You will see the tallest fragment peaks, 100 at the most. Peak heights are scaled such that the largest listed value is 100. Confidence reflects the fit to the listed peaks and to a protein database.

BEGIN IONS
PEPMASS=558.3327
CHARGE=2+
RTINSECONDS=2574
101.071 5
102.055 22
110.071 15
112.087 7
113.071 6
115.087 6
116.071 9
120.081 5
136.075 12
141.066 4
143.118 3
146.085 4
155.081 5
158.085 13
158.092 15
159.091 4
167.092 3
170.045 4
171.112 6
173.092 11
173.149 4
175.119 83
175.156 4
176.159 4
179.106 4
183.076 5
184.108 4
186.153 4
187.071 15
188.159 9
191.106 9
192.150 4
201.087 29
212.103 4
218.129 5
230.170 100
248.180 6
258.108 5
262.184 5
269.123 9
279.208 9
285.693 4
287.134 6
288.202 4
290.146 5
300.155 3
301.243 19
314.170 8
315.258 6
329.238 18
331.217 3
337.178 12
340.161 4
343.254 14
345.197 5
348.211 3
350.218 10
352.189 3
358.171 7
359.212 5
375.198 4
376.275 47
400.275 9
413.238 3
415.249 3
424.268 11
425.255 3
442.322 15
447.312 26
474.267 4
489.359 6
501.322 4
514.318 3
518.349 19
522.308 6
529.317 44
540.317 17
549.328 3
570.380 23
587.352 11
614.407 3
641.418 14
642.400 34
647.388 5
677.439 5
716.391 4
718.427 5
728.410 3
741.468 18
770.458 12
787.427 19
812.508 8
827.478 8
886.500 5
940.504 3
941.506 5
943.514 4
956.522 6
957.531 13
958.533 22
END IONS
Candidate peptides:
1. [+229.1629]-VAEIVAER (0.99)
Modified residues: a TMT 6/10/11-plex tag on the N-terminus
Molecular formula: C46[13C]4H87N12[15N]O15
Monoisotopic mass: 1114.6549 Da
Share of listed intensity explained: 43%
Backbone bonds with an ion: 7 of 7
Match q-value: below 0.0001
Source protein: GTPase IMAP family member 1 (Gimap1, P70224)
Residues: 219-226
Measured neutral mass: 1114.651 Da
Peak identities: 175.119 -> y1 | 375.198 -> y3 | 474.267 -> y4 | 587.352 -> y5 | 716.391 -> y6 | 787.427 -> y7 | 329.238 -> b1 | 400.275 -> b2 | 529.317 -> b3 | 642.400 -> b4 | 741.468 -> b5 | 812.508 -> b6 | 158.092 -> y1-NH3 | 287.134 -> y2-NH3 | 358.171 -> y3-NH3 | 301.243 -> a1 | 501.322 -> a3 | 614.407 -> a4 | 549.328 -> p-H2O 2+ | 300.155 -> int VAE | 314.170 -> int AEI | 413.238 -> int AEIV | 102.055 -> imm. E | 112.087 -> imm. R-NH3 | 230.170 -> tag ion

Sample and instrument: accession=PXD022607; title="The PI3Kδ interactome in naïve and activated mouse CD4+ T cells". Sample source (organism): Mus musculus. Conditions of this sample: material: CD4+ T cell blasts; extract: streptavidin affinity purification; mixed: p110δ-AviTag vs control pull-down, unstimulated vs TCR-stimulated. Proteolysis was carried out with trypsin. Tandem mass spectra were obtained on Q Exactive Plus by means of HCD fragmentation.